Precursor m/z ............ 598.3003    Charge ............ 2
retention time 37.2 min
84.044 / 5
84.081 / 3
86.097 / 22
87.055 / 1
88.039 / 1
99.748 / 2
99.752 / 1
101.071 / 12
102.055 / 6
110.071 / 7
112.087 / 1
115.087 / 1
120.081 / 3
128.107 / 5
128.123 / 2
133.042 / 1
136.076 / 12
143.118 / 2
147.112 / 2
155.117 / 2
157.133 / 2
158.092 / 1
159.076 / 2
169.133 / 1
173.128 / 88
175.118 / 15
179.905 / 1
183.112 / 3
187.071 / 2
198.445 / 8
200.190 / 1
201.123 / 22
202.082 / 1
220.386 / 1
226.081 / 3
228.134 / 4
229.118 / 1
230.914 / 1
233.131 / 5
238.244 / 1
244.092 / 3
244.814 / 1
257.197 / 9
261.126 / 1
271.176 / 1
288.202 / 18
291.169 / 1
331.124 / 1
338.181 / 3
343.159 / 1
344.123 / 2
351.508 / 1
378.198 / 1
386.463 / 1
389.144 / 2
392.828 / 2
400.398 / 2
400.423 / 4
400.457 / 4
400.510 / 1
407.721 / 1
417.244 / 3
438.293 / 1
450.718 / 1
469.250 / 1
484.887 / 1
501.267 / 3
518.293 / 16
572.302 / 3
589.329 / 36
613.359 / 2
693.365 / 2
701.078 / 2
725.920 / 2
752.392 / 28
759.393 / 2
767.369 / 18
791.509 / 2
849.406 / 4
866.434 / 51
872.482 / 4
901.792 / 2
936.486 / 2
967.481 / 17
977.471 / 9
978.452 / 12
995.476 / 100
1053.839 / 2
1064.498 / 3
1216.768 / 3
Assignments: 175.118: y1, 288.202: y2, 417.244: y3, 518.293: y4, 589.329: y5, 752.392: y6, 866.434: y7, 995.476: y8, 201.123: b2, 158.092: y1-NH3, 271.176: y2-NH3, 501.267: y4-NH3, 572.302: y5-NH3, 849.406: y7-NH3, 977.471: y8-H2O, 978.452: y8-NH3, 183.112: b2-H2O, 173.128: a2, 226.081: int EN-H2O, 229.118: int VE, 244.092: int EN, 343.159: int VEN, 84.044: immonium E-H2O, 86.097: immonium L/I, 87.055: immonium N, 102.055: immonium E, 112.087: immonium R-NH3, 136.076: immonium Y
Interpretation: TVENYATEIR (99%)
Elemental formula: C51H82N14O19; Calculated mass: 1194.5881 Da; Bond coverage: 8 of 9; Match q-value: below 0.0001; Protein match: Spectrin beta chain (A0A3Q0KNV9); Residues: 1650-1659; Taxon: Schistosoma mansoni; Neutral mass: 1194.586 Da; Residues whose order the peaks leave open: T1-V2

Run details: Organism of origin: Schistosoma mansoni. Sample conditions: material: esophageal fragment of adult worm; time: adult, 45 days after mouse infection. The protein sample was treated with trypsin for digestion. Instrument | Q Exactive HF.